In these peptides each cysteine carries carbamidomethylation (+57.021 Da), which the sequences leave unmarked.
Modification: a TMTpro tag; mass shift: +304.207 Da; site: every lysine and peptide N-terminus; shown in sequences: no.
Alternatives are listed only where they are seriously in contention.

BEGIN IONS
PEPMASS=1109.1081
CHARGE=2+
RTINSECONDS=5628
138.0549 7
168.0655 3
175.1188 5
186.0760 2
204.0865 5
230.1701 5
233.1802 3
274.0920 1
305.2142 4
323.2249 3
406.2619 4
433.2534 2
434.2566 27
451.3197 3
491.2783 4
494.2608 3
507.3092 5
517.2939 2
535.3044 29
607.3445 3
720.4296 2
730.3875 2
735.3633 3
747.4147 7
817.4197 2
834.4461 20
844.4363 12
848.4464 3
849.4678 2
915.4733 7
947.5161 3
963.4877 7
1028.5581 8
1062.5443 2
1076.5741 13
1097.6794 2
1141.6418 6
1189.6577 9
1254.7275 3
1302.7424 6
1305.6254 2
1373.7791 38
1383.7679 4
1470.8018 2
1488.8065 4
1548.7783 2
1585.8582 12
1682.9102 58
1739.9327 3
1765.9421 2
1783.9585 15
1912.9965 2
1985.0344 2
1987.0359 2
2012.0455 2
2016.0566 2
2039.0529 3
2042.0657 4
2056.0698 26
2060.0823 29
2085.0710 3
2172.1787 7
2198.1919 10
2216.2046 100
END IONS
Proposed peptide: ETPPDALILESPFTNIR, probability 99%
Formula: C94[13C]7H162N22[15N]2O31; Theoretical neutral mass: 2216.2013 Da; Mass error: +0.1 ppm; Matched intensity: 56%; Observed mass: 2216.202 Da; Order not shown by the fragments: P12-I16
Fragment annotation:
175.12  y(1)
747.41  y(6)
834.45  y(7)
963.49  y(8)
1076.57  y(9)
1189.66  y(10)
1302.74  y(11)
1373.78  y(12)
1488.81  y(13)
1585.86  y(14)
1682.91  y(15)
1783.96  y(16)
434.26  b(1)
535.30  b(2)
844.44  b(5)
915.47  b(6)
1028.56  b(7)
1141.64  b(8)
1254.73  b(9)
1383.77  b(10)
1470.80  b(11)
730.39  y(6)-NH3
817.42  y(7)-NH3
1765.94  y(16)-H2O
517.29  b(2)-H2O
1913.00  b(15)-NH3
406.26  a(1)
507.31  a(2)
494.26  internal-PPDAL
607.34  internal-PPDALI
305.21  tag ion

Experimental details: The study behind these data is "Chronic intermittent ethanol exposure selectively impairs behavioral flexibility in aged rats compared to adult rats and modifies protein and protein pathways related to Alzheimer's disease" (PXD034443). organism=Rattus norvegicus. Experimental condition: material: hippocampus; time: aged (70 weeks old at start); tmt mix: ethanol gavage and water gavage rats; fraction: 23. Enzyme: trypsin. MS/MS acquired on Q Exactive HF.